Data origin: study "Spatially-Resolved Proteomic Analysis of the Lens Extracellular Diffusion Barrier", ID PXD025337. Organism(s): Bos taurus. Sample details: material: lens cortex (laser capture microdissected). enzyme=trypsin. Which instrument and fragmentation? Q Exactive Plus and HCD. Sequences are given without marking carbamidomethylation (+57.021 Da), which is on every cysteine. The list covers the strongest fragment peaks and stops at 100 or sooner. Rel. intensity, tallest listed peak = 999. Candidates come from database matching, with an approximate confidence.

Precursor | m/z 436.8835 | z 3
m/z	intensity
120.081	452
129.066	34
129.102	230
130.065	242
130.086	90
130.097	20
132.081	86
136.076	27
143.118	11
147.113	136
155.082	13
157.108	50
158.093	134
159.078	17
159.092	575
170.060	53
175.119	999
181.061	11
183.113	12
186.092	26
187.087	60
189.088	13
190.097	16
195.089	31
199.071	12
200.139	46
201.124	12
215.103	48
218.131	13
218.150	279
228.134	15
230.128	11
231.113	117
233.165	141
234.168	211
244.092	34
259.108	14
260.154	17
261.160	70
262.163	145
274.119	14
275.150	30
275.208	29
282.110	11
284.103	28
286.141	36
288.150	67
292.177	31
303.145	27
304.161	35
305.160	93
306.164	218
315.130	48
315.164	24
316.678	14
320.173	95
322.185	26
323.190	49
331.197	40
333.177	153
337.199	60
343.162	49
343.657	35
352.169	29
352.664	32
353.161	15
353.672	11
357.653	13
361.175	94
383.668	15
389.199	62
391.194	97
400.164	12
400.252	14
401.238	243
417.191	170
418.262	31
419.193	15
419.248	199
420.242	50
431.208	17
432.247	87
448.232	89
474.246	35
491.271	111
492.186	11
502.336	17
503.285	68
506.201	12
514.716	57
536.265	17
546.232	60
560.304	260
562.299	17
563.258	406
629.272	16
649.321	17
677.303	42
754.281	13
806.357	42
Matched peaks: 147.113 y1 +K; 218.150 y2 +A; 333.177 y3 +D; 432.247 y4 +V; 503.285 y5 +A; 560.304 y6 +G; 431.208 y8++ +DW; 320.173 b2 +RY; 448.232 b3 +Q; 563.258 b4 +D; 806.357 b6 +WG; 129.102 y1-H2O; 130.086 y1-NH3; 200.139 y2-H2O; 201.124 y2-NH3; 315.164 y3-H2O; 303.145 b2-NH3; 546.232 b4-NH3; 292.177 a2; 228.134 int. GAV; 286.141 int. AVD; 343.162 int. GAVD; 136.076 immonium Y; 159.092 immonium W
ID: RYQDWGAVDAK, probability 0.99
PTMs: none | Formula: C58H85N17O18 | Error: +2.2 ppm | Bond coverage: 9 of 10 | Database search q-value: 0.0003 | Organism: Bos taurus | Measured neutral mass: 1307.629 Da